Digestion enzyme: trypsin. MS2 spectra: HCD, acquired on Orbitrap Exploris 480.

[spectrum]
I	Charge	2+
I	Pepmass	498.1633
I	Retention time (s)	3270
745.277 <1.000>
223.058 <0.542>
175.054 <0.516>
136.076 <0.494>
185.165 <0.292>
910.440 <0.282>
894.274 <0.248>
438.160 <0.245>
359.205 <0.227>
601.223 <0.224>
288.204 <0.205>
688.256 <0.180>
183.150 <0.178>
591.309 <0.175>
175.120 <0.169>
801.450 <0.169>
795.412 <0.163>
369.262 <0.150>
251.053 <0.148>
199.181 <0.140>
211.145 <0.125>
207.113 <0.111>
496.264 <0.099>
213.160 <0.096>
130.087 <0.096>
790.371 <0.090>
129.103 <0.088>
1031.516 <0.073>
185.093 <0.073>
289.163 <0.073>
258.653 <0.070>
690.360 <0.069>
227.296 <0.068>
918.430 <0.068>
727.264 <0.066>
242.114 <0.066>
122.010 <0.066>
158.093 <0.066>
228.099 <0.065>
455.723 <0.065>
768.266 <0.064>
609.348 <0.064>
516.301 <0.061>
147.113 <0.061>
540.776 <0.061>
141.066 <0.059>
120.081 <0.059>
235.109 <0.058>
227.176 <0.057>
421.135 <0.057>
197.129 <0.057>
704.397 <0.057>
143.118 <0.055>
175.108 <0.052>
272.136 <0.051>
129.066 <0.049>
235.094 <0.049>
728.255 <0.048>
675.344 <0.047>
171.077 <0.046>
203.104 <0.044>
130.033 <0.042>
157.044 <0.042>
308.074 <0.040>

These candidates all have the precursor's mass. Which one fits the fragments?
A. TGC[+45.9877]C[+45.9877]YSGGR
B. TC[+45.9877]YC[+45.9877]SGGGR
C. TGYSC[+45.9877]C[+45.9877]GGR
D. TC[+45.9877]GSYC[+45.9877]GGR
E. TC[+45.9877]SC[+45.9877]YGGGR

D
The counts of b and y ions that match are 5 for A, 5 for B, 4 for C, 9 for D and 5 for E.

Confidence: confident
Identified fragments: 745.28 -> y7, 223.06 -> a2, 136.08 -> immonium Y, 894.27 -> y8, 438.16 -> y4, 601.22 -> y5, 688.26 -> y6, 175.12 -> y1, 251.05 -> b2, 289.16 -> y3, 727.26 -> y7-H2O, 158.09 -> y1-NH3, 421.14 -> y4-NH3, 272.14 -> y3-NH3, 728.26 -> y7-NH3, 308.07 -> b3